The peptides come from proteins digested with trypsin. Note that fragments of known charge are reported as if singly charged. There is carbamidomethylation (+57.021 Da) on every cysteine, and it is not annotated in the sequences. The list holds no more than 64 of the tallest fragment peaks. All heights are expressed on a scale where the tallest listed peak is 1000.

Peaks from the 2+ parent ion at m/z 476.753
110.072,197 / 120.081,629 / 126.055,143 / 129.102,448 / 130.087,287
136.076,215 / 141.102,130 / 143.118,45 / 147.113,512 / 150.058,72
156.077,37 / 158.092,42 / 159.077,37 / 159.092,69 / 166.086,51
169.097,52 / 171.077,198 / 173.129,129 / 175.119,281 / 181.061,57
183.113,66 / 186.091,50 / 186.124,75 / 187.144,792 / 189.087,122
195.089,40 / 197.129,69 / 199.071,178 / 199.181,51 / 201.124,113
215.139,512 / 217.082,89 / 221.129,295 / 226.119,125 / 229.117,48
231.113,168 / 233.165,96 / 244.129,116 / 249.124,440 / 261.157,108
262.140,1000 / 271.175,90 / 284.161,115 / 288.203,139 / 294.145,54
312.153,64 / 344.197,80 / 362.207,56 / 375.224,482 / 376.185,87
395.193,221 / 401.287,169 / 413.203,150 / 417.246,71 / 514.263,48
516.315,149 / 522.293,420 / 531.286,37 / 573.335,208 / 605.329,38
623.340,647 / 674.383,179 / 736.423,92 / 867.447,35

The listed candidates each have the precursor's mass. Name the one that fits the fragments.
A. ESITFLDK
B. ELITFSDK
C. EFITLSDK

Candidate A, ESITFLDK. The matched b and y ions number 7 for A, 2 for B and 2 for C.

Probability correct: 99%
Labelled peaks:
  120.081 imm. F
  129.102 y1-H2O
  130.087 y1-NH3
  147.113 y1
  173.129 int SI-CO
  183.113 int SI-H2O
  187.144 int IT-CO
  189.087 a2
  197.129 int IT-H2O
  199.071 b2-H2O
  201.124 int SI
  215.139 int IT
  217.082 b2
  221.129 int TF-CO
  229.117 int LD
  231.113 int TF-H2O
  233.165 int FL-CO
  244.129 y2-H2O
  249.124 int TF
  261.157 int FL
  262.140 y2
  312.153 b3-H2O
  344.197 int ITF-H2O
  362.207 int ITF
  375.224 y3
  376.185 int FLD
  413.203 b4-H2O
  522.293 y4
  605.329 y5-H2O
  623.340 y5
  736.423 y6